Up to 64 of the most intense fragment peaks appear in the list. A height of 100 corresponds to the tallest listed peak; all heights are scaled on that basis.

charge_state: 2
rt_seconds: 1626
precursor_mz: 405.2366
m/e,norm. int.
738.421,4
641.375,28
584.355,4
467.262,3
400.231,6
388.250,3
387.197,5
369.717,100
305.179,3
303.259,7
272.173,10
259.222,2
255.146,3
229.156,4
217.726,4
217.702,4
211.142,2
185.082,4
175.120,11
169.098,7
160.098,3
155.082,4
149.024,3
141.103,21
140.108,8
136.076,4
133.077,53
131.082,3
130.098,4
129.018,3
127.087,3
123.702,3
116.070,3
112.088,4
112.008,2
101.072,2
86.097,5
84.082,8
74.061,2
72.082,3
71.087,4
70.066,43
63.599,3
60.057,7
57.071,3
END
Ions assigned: y1 +R 175.120, y2 +P 272.173, y3 +Q 400.231, y4 +K[Propionyl] 584.355, y5 +G 641.375, y6 +P 738.421, y6++ 369.717, b2 +AP 169.098, y2-NH3 255.146, a2 141.103, internal PG-CO 127.087, internal PG 155.082, internal PGK[Propionyl]Q 467.262, imm(P) 70.066, imm(Q) 101.072, imm(R-NH3) 112.088
Peptide call: APGK[Propionyl]QPR
Confidence: 90%
Modifications: propionylation on K4
Formula: C35H60N12O10
Precursor mass error: +3.8 ppm
Share of listed intensity explained: 61%
Bond coverage: 6 of 6
Protein match: rRNA methyltransferase 3, mitochondrial (MRM3, Q9HC36)
Order not shown by the fragments: none

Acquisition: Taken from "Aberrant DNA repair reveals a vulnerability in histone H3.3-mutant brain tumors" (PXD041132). In terms of species, the sample is from Homo sapiens. The study asks how pediatric glioma histone H3.3 mutations (K27M, G34R, G34V) affect histone modifications alongside aberrant DNA repair. U2OS cells expressing SNAP-tagged wild-type or mutant H3.3 were extracted, and histone bands were profiled for post-translational modifications by label-free LC-MS/MS, with solvent blanks included. Sample details: strain: U2OS; material: cells (histone gel bands from total extract). Cleaved with trypsin. Instrument = Q Exactive HF; fragmentation = HCD.